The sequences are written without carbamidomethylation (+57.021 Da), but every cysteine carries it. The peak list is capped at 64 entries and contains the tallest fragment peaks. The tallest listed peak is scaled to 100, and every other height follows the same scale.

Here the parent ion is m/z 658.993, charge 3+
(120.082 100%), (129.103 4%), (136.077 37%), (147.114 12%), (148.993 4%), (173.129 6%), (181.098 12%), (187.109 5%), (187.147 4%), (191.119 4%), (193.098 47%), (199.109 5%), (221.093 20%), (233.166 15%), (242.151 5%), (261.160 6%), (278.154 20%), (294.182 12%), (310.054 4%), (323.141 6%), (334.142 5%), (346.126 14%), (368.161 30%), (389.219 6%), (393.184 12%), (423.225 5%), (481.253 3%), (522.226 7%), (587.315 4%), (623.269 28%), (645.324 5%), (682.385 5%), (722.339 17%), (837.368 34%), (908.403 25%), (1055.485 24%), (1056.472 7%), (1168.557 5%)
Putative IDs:
  GYFIQPTIFADVTEDMK | 99%
PTMs: none | Theoretical neutral mass: 1973.9445 Da | Matched intensity: 89% | Bond coverage: 13 of 16 | Organism: Arabidopsis thaliana | Neutral mass: 1973.957 Da
Annotated peaks: imm F = 120.08, y1-H2O = 129.10, imm Y = 136.08, y1 = 147.11, internal-PT-H2O = 181.10, a2 = 193.10, internal-PT = 199.11, b2 = 221.09, internal-FI-CO = 233.17, internal-IQ = 242.15, internal-FI = 261.16, y2 = 278.15, internal-FAD = 334.14, internal-TED = 346.13, b3 = 368.16, internal-FIQ = 389.22, y3 = 393.18, b4 = 481.25, y4 = 522.23, y5 = 623.27, internal-PTIFAD = 645.32, y6 = 722.34, y7 = 837.37, y8 = 908.40, y9 = 1055.49, y10 = 1168.56

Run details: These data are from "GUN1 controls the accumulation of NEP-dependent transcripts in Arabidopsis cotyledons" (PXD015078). The sample under study is from Arabidopsis thaliana. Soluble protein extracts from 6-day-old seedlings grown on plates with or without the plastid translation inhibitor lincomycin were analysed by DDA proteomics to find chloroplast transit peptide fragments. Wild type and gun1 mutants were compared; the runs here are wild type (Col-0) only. Sample details: strain: Col-0; genotype: wild type; material: seedlings (cotyledons); treatment: lincomycin; time: 6 days after sowing; extract: soluble protein fraction. Digestion: trypsin. The measurements were made on Q Exactive.